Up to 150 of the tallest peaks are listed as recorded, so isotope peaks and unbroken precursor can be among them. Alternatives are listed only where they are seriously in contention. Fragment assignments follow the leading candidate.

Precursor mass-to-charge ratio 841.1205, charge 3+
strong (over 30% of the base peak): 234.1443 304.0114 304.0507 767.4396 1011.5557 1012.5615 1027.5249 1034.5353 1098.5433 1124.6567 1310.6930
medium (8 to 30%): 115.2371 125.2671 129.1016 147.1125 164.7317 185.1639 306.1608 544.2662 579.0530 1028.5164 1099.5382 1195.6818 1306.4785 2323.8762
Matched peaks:
129.10: y1-H2O
147.11: y1
185.16: a2
234.14: y2
767.44: b7
1011.56: b9
1012.56: b9+i
1027.52: y9
1098.54: y10
1099.54: y10+i
1124.66: b10
1195.68: b11
1310.69: b12
Matches:
- VLTRPEAPFLADLAM[+15.9949]DFASILSK (confidence 90%)
Modifications: oxidation on M15; Explained intensity: 60%; Cleavages seen: 9 of 22; Source protein: Dipeptide-binding protein (dppA, P23847); Position in protein: 166-188; Species: Escherichia coli; Termini: one end was not made by the enzyme; Order taken from the database: V1-A7, P8-F9, M15-L21

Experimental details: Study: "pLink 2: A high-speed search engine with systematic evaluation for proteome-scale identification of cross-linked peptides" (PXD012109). The sample under study is from Escherichia coli. Proteolysis: trypsin. The measurements used Q Exactive as the mass spectrometer and HCD for fragmentation.